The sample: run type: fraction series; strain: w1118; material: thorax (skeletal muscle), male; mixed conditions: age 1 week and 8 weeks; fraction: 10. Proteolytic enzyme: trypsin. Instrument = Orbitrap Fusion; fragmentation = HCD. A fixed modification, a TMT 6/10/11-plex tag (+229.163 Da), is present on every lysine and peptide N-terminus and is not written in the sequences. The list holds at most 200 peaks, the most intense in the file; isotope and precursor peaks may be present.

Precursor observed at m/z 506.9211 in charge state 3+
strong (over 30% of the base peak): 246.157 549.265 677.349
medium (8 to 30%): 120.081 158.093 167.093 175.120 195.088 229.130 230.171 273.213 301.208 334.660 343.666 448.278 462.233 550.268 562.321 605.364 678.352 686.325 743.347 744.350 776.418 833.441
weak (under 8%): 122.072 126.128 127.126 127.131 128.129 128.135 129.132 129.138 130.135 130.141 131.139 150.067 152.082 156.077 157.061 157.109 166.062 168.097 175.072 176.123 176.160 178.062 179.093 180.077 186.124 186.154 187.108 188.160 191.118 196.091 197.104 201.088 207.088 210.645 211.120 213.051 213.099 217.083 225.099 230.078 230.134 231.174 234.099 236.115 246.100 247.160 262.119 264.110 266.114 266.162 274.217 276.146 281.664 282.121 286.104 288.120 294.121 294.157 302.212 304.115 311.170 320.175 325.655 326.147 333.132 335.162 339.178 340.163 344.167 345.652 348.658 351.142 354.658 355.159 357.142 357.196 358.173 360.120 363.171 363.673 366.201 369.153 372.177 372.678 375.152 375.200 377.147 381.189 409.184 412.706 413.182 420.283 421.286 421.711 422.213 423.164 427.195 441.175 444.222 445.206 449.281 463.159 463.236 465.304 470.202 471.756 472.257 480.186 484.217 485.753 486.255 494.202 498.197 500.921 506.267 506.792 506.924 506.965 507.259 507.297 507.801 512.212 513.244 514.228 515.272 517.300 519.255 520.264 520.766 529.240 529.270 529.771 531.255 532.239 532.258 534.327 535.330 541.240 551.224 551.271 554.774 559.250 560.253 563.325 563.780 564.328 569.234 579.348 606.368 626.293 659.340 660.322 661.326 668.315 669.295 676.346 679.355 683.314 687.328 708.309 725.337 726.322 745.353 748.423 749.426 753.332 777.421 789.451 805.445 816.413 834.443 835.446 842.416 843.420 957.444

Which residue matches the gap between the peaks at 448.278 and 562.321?
The gap comes to 114.043. The residue that fits is asparagine (N), residue mass 114.043.

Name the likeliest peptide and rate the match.
#1 AFNDVGHSSEAR 99%

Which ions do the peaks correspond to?
175.12: y1, 246.16: y2, 375.20: y3, 462.23: y4, 549.27: y5, 686.33: y6, 343.67: y6 2+, 743.35: y7, 372.18: y7 2+, 842.42: y8, 421.71: y8 2+, 957.44: y9, 301.21: b1, 448.28: b2, 562.32: b3, 677.35: b4, 776.42: b5, 833.44: b6, 485.75: b7 2+, 529.27: b8 2+, 157.11: y1-H2O, 158.09: y1-NH3, 229.13: y2-NH3, 358.17: y3-NH3, 444.22: y4-H2O, 445.21: y4-NH3, 531.26: y5-H2O, 532.24: y5-NH3, 668.32: y6-H2O, 669.30: y6-NH3, 334.66: y6-H2O 2+, 725.34: y7-H2O, 726.32: y7-NH3, 363.17: y7-H2O 2+, 412.71: y8-H2O 2+, 659.34: b4-H2O, 660.32: b4-NH3, 816.41: b6-NH3, 520.26: b8-H2O 2+, 563.78: b9-H2O 2+, 273.21: a1, 420.28: a2, 534.33: a3, 748.42: a5, 805.45: a6, 500.92: precursor-H2O 3+, 506.92: precursor 3+, 157.06: int. SS-H2O, 167.09: int. GH-CO, 175.07: int. SS, 195.09: int. GH, 197.10: int. HS-CO, 201.09: int. EA, 207.09: int. HS-H2O, 217.08: int. SE, 225.10: int. HS, 230.08: int. ND, 262.12: int. FN, 264.11: int. GHS-H2O, 282.12: int. GHS, 286.10: int. SSE-H2O, 288.12: int. SEA, 294.16: int. VGH, 304.12: int. SSE, 369.15: int. GHSS, 375.15: int. SSEA, 377.15: int. FND, 381.19: int. VGHS, 409.18: int. DVGH, 441.18: int. HSSE, 120.08: imm(F), 230.17: tag ion, 126.13: tag reporter, 127.13: tag reporter, 127.13: tag reporter, 128.13: tag reporter, 128.14: tag reporter, 129.13: tag reporter, 129.14: tag reporter, 130.14: tag reporter, 130.14: tag reporter, 131.14: tag reporter, 168.10: int. GH-CO M+1, 176.12: y1 M+1, 196.09: int. GH M+1, 230.13: y2-NH3 M+1, 231.17: tag ion M+1, 247.16: y2 M+1, 274.22: a1 M+1, 302.21: b1 M+1, 335.16: y6-H2O 2+ M+1, 344.17: y6 2+ M+1, 363.67: y7-H2O 2+ M+1, 372.68: y7 2+ M+1, 421.29: a2 M+1, 422.21: y8 2+ M+1, 449.28: b2 M+1, 463.24: y4 M+1, 486.26: b7 2+ M+1, 507.26: precursor 3+ M+1, 520.77: b8-H2O 2+ M+1, 529.77: b8 2+ M+1, 532.26: y5-H2O M+1, 535.33: a3 M+1, 550.27: y5 M+1, 551.27: y5 M+2, 563.33: b3 M+1, 564.33: b3 M+2, 661.33: b4-NH3 M+1, 678.35: b4 M+1, 679.36: b4 M+2, 687.33: y6 M+1, 744.35: y7 M+1, 745.35: y7 M+2, 749.43: a5 M+1, 777.42: b5 M+1, 834.44: b6 M+1, 835.45: b6 M+2, 843.42: y8 M+1

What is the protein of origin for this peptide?
Cytochrome b5 (CG3566-RB, D2NUJ7), residues 60 to 71; number of other genes with the same peptide: 2.

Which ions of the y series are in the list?
y1, y2, y3, y4, y5, y6, y7, y8 and y9.

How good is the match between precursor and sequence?
Calculated m/z 506.9215 implies an error of -0.7 ppm.

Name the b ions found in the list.
b1, b2, b3, b4, b5, b6, b7 and b8.